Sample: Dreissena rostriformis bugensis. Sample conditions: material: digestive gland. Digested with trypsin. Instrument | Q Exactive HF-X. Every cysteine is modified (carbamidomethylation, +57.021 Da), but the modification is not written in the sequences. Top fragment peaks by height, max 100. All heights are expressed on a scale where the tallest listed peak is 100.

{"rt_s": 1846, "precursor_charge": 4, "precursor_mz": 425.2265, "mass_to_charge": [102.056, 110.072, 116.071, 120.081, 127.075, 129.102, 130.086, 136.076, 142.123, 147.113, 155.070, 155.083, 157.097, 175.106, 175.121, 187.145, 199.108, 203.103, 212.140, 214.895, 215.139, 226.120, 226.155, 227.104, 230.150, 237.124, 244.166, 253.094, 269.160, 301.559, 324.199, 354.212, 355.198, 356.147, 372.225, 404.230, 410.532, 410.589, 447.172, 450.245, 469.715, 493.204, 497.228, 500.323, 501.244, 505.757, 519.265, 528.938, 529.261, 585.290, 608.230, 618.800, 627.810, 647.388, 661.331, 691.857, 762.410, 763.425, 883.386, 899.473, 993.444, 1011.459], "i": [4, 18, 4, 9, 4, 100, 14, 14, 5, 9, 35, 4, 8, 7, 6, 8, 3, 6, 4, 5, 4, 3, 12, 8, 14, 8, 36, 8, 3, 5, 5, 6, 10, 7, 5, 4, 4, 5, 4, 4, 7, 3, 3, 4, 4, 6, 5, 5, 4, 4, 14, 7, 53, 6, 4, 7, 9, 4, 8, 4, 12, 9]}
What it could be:
#1 ITTKPEEHDFKQPK - 0.99
Modified residues: none; Elemental formula: C76H120N20O24; Explained intensity: 62%; Backbone bonds with an ion: 11 of 13; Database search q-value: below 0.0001; Source protein: Chorein N-terminal domain-containing protein (DPMN_029313, A0A9D4LYH3); Protein positions: 202-215
Peak annotations: 147.113 = y_1+; 244.166 = y_2+; 372.225 = y_3+; 500.323 = y_4+; 647.388 = y_5+; 324.199 = y_5++; 762.410 = y_6+; 899.473 = y_7+; 450.245 = y_7++; 627.810 = y_10++; 691.857 = y_11++; 528.938 = y_13+++; 215.139 = b_2+; 129.102 = y_1-H2O+; 130.086 = y_1-NH3+; 226.155 = y_2-H2O+; 354.212 = y_3-H2O+; 355.198 = y_3-NH3+; 505.757 = y_8-H2O++; 618.800 = y_10-H2O++; 187.145 = a_2+; 356.147 = PEE internal; 404.230 = FKQ internal; 493.204 = PEEH internal; 608.230 = PEEHD internal; 102.056 = imm(E); 110.072 = imm(H); 120.081 = imm(F)